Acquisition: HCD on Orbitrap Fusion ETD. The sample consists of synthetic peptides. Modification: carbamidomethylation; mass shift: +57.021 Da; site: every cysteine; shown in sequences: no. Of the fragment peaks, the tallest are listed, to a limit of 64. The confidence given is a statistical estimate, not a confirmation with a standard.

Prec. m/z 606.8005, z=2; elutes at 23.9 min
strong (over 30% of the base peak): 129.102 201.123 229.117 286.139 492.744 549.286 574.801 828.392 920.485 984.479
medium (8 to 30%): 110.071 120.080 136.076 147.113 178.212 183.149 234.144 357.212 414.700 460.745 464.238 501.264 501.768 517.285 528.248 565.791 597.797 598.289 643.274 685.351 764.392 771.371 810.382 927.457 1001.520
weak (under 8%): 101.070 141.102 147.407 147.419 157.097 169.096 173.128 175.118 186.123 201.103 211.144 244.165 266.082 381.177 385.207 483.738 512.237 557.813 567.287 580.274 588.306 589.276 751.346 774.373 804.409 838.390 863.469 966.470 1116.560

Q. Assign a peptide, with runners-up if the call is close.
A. DIGVGKDFM[Oxidation]SK [99%]

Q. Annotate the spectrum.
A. 147.113 [y1] | 234.144 [y2] | 381.177 [y3] | 528.248 [y4] | 643.274 [y5] | 771.371 [y6] | 828.392 [y7] | 414.700 [y7(2+)] | 927.457 [y8] | 464.238 [y8(2+)] | 984.479 [y9] | 492.744 [y9(2+)] | 549.286 [y10(2+)] | 229.117 [b2] | 286.139 [b3] | 385.207 [b4] | 685.351 [b7] | 129.102 [y1-H2O] | 764.392 [y7-CH4SO] | 810.382 [y7-H2O] | 863.469 [y8-CH4SO] | 920.485 [y9-CH4SO] | 966.470 [y9-H2O] | 460.745 [y9-CH4SO(2+)] | 483.738 [y9-H2O(2+)] | 517.285 [y10-CH4SO(2+)] | 201.123 [a2] | 357.212 [a4] | 574.801 [prec-CH4SO(2+)] | 597.797 [prec-H2O(2+)] | 598.289 [prec-NH3(2+)] | 157.097 [internal-GV] | 186.123 [internal-GK] | 120.080 [immonium F]

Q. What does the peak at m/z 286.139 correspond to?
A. The peak at m/z 286.139 is assigned to b3, which represents the first 3 residues (DIG), charge 1+.

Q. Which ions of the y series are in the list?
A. y1, y2, y3, y4, y5, y6, y7, y8, y9 and y10.